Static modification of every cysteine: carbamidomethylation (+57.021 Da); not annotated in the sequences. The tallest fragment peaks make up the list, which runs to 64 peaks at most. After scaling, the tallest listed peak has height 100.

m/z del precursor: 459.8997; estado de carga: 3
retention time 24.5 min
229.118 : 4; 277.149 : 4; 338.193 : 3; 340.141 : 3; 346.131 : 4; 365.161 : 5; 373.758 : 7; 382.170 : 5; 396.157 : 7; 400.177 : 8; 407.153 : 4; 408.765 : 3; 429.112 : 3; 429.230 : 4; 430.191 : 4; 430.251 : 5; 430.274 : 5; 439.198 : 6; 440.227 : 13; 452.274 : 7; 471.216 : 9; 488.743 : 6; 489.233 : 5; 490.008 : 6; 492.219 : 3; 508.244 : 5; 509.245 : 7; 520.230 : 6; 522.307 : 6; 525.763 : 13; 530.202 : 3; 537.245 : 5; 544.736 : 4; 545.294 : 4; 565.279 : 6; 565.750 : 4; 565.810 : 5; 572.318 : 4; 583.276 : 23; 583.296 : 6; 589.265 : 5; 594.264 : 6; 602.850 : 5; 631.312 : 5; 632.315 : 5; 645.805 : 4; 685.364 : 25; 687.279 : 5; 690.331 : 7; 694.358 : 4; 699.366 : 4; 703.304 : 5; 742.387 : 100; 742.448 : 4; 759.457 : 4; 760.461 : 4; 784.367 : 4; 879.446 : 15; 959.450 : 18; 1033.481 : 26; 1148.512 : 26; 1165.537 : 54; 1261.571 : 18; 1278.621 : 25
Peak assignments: y4 at 522.307 | y5 +Y at 685.364 | y6 +G at 742.387 | y7 +H at 879.446 | y7²⁺ at 440.227 | y9²⁺ +GN at 525.763 | y10 +D at 1165.537 | y10²⁺ at 583.276 | y11 +L at 1278.621 | y9-NH3 at 1033.481 | y10-NH3 at 1148.512 | int(LD) at 229.118
Peptide call: VLDGNHGYALYR
Confidence: confident, 99%
Explained intensity: 54%; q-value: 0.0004; Neutral mass: 1376.677 Da; Cleavage: one end was not made by the enzyme

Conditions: Material from Caulobacter vibrioides NA1000 was analysed. Experimental condition: strain: NA1000; medium: PYE. The protease used was trypsin. MS instrument: timsTOF Pro.